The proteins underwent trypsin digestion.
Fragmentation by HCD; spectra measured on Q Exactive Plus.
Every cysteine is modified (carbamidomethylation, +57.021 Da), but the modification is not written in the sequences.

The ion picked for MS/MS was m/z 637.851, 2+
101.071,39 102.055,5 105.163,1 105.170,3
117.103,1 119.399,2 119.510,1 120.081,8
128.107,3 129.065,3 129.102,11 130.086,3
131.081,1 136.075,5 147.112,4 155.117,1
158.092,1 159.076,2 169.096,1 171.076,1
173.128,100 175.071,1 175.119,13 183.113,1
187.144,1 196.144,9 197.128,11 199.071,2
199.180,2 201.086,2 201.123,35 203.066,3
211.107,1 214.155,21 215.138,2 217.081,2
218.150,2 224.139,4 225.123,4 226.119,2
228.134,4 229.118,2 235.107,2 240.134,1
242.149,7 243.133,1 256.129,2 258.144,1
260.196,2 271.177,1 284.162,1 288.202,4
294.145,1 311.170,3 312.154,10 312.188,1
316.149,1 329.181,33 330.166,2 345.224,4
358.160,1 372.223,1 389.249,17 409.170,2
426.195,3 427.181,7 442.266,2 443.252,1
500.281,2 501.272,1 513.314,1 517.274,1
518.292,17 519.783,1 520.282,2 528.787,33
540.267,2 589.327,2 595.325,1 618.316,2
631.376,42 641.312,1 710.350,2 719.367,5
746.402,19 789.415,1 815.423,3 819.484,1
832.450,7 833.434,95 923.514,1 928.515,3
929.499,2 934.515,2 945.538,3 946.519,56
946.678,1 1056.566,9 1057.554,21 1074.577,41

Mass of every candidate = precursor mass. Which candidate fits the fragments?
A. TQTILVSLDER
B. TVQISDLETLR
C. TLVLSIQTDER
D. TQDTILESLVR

B
b and y ions that find a matching peak: 1 for A, 12 for B, 2 for C and 1 for D.

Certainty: 99%
Peak assignments: a(2) (173.128); y(7) (833.434); y(8) (946.519); y(5) (631.376); y(9) (1074.577); immonium Q (101.071); b(2) (201.123); b(3) (329.181); y(9)-H2O(2+) (528.787); y(9)-NH3 (1057.554); int. QI-CO (214.155); y(6) (746.402); y(4) (518.292); y(3) (389.249); y(1) (175.119); int. TL-H2O (197.128); b(3)-NH3 (312.154); y(9)-H2O (1056.566); int. QI (242.149); immonium E (102.055); y(2) (288.202); int. VQ (228.134); int. LE-H2O (225.123); y(7)-H2O (815.423); b(3)-H2O (311.170); int. SD (203.066); y(8)-H2O (928.515); int. TL (215.138); int. DL (229.118); b(4) (442.266); y(4)-H2O (500.281); y(8)-NH3 (929.499); y(3)-NH3 (372.223); int. ISD (316.149); int. SD-CO (175.071); b(2)-H2O (183.113); int. TL-CO (187.144); y(1)-NH3 (158.092); y(2)-NH3 (271.177); int. LE (243.133); int. DLE (358.160)